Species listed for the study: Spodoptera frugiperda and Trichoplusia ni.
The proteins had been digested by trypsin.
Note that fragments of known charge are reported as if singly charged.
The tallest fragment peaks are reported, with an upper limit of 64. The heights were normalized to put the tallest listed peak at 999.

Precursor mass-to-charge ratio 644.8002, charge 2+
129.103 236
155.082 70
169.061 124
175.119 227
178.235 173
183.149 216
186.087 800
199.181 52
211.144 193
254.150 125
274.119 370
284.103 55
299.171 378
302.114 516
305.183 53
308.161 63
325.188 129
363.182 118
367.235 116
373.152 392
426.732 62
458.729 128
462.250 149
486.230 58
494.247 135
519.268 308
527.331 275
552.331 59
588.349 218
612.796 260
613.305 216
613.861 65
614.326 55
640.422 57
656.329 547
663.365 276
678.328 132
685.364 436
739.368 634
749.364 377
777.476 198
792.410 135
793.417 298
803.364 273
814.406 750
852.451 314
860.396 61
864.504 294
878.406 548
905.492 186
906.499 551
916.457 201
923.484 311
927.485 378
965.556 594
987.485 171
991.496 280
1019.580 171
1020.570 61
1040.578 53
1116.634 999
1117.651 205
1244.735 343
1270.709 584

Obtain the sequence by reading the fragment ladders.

Precursor m/z 644.8002 at 2+ works out to 1287.586 Da neutral mass.

For the y series, read from the C-terminus and start from water plus a proton (19.018):
y1 175.119: +156.101 = R
y3 363.182: +188.063 = a gap (could be G + M, or S + T, in either order)
y4 462.250: +99.068 = V
y5 519.268: +57.018 = G
y6 656.329: +137.061 = H
y7 803.364: +147.035 = M(+15.99)
y8 916.457: +113.093 = L/I
y9 987.485: +71.028 = A
What remains between the final y ion and the whole peptide (MH+)? 301.11 = a gap (could be D + W, in either order)

Reading from the N-terminal end, the b series starts at a proton (1.007):
b2 302.114: +301.107 = a gap (could be D + W, in either order)
b3 373.152: +71.038 = A
b4 486.230: +113.078 = L/I

Together the steps give <gap 301.107>ALM(+15.99)HGV<gap 188.063>R, with each open stretch written as its mass. Any L could be I.

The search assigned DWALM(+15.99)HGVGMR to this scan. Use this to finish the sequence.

301.107 = DW (calculated 301.106)
188.063 = GM (calculated 188.062)
Calculated mass 1287.585 Da; observed 1287.586 Da.

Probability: 0.99
Peak labels: y1 (175.12); y3 (363.18); y4 (462.25); y5 (519.27); y6 (656.33); y7 (803.36); y8 (916.46); y8^2 (458.73); y9 (987.49); y9^2 (494.25); b2 (302.11); b3 (373.15); b4 (486.23); y7-CH4SO (739.37); y8-CH4SO (852.45); y8-CH4SO^2 (426.73); y9-CH4SO (923.48); b2-H2O (284.10); a2 (274.12)